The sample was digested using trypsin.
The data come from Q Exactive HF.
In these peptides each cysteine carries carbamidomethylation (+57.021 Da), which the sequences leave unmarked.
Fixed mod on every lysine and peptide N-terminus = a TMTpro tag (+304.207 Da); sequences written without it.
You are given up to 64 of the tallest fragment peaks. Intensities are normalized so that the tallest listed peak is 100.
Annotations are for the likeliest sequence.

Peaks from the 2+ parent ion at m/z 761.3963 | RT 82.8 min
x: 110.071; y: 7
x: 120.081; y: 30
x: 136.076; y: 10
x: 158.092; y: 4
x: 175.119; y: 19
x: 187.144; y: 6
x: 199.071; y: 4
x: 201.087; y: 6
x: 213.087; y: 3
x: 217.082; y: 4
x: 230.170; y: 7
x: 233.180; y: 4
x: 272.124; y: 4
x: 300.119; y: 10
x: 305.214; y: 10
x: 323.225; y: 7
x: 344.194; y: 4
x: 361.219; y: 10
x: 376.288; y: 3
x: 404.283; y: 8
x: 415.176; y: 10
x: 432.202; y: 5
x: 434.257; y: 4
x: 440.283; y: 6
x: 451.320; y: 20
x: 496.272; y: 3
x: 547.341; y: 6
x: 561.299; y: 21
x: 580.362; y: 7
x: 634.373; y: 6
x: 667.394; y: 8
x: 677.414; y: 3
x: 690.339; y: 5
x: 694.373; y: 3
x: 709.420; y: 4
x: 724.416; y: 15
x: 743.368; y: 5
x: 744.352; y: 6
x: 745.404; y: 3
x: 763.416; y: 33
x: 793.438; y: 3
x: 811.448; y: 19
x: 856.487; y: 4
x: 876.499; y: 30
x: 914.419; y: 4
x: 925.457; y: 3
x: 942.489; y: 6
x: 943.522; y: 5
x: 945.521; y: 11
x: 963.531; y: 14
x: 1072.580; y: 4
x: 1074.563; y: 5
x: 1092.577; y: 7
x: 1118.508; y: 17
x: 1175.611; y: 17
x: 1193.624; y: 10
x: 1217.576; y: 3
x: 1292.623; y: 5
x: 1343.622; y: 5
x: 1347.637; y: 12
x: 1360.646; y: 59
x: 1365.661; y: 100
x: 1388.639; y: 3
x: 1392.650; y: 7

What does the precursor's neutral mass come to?
1520.778 Da; that is (m/z − 1.00728) times 2.

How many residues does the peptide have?
Its length is 10 residues.

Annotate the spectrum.
F immonium at 120.081 | y(1)-NH3 at 158.092 | y(1) at 175.119 | intact tag at 305.214 | a(1) at 376.288 | b(1) at 404.283 | y(3)-NH3 at 415.176 | y(3) at 432.202 | b(4) at 709.420 | b(5) at 856.487 | y(7) at 914.419 | b(6) at 943.522 | b(7)-H2O at 1072.580 | y(9) at 1118.508

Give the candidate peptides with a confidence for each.
VGFTFSFPCR
Certainty: 0.99

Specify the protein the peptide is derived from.
Hexokinase-1 (Hk1, P05708), residues 150 to 159.

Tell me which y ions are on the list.
y1, y3, y7 and y9.

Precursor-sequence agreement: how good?
The computed m/z is 761.3958; the error is therefore +0.6 ppm.

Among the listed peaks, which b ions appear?
b1, b4, b5 and b6.